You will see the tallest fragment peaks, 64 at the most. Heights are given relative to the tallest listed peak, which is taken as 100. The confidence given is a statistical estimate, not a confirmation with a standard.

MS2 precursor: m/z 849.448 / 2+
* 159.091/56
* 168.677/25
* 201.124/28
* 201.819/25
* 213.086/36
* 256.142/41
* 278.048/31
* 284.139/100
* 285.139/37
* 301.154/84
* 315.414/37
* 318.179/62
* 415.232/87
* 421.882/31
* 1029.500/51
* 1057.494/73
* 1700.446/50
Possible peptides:
1. ETVVGEGTHFLIPWL (prob. 0.60)
Ion assignments: 318.179 y2, 415.232 y3, 1057.494 b10, 213.086 b2-18, 1029.500 a10, 159.091 W immonium

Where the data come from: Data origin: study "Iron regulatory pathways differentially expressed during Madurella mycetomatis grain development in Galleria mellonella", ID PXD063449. The sample under study is from Madurella mycetomatis. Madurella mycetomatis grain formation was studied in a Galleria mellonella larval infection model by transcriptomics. Recorded for this sample: strain: MM55; material: mycelia; treatment: iron limitation; time: 7 days; medium: iron-deplete yeast nitrogen base with glucose and glutamine, pH 6.5; extract: SDS lysate, FASP tryptic digest. Digestion of the proteins employed trypsin. Which instrument and fragmentation? Q Exactive and HCD.